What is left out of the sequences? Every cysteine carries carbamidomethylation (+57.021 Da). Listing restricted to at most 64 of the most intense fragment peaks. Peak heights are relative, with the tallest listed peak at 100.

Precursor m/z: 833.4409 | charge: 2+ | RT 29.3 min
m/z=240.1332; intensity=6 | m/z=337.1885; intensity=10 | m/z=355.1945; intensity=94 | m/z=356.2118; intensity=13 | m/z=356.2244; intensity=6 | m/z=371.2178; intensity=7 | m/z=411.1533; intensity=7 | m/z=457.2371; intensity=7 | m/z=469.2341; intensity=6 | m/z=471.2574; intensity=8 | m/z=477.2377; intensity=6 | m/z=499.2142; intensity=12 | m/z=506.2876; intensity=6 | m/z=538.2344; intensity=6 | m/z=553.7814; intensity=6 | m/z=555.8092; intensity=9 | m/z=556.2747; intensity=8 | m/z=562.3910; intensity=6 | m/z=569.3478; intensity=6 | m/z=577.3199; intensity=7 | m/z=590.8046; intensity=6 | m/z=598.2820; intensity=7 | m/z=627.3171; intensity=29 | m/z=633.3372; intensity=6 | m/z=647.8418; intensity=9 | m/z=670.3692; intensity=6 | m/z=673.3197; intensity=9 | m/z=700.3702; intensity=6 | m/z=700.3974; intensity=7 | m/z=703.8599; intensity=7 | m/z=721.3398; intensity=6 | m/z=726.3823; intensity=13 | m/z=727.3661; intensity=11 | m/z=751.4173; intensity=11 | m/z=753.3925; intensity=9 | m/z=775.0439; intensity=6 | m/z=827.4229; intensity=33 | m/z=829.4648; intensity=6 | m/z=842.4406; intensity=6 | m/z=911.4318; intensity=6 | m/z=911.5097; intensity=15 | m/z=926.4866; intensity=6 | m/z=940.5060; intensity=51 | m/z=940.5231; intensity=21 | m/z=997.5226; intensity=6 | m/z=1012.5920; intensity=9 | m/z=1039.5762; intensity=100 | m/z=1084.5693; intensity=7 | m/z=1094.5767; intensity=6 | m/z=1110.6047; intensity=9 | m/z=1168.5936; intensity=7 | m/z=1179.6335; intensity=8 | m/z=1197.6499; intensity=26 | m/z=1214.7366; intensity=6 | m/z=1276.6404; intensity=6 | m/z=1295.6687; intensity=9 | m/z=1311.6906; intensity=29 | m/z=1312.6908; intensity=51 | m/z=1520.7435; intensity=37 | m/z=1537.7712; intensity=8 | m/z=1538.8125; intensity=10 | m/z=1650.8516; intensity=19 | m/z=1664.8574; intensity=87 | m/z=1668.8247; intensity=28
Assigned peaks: none made
Suggested sequence: no peptide assigned
Measured neutral mass: 1664.867 Da

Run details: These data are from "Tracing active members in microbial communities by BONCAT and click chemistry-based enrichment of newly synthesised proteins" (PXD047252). The study covers Saccharomyces cerevisiae and Escherichia coli str. K-12 substr. W3110. The sample: extract: newly synthesised protein eluate (amino acid-blocked streptavidin beads). Proteins were proteolysed with trypsin. The peptides were measured on Bruker Daltonics timsTOF series.